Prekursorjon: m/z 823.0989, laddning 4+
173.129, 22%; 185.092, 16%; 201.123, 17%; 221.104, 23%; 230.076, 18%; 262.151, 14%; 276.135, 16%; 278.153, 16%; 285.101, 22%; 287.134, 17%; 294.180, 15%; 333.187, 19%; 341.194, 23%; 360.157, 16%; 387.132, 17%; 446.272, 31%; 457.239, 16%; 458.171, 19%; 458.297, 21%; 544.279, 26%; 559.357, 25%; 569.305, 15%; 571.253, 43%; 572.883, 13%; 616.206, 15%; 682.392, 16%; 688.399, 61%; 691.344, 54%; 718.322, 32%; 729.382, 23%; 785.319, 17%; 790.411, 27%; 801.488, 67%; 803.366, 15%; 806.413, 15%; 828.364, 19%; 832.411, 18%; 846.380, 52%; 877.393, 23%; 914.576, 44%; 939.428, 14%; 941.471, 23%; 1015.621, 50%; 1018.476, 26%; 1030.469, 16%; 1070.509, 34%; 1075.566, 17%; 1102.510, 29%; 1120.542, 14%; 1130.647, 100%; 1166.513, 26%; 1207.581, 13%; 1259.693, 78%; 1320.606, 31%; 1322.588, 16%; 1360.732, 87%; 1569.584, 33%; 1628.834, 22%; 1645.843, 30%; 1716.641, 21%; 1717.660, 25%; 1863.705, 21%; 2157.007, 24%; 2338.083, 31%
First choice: M(ox)HSEDSPDHHDHQFFFLDNM(ox)VFSYFK - very likely, 90%
Mods: oxidation on M1 and oxidation on M20
Formula: C149H197N37O45S2
Calculated monoisotopic mass: 3288.3706 Da
Precursor error: -1.2 ppm
Backbone bonds with an ion: 11 of 25
Organism: Danio rerio
Observed mass: 3288.366 Da
Stretches of unproven order: M1-H2, S3-D5, S6-Q13, F16-L17, D18-M20, F25-K26
Labelled peaks: 221.104 (b2-CH4SO) | 285.101 (b2) | 294.180 (y2) | 457.239 (y3) | 544.279 (y4) | 572.883 (b14^3) | 616.206 (b5) | 691.344 (y5) | 790.411 (y6) | 1102.510 (y9-CH4SO) | 1166.513 (y9) | 1569.584 (b13) | 1716.641 (b14) | 1863.705 (b15)

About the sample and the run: This sample is of Danio rerio origin. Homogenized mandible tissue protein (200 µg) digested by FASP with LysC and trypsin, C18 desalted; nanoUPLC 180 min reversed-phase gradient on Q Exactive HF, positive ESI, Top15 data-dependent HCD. Sample conditions: material: regenerating mandible tissue. Protein digestion was performed with trypsin. The experiment used Q Exactive HF as its mass spectrometer. The software merged each recognised isotope cluster into one peak at charge 1.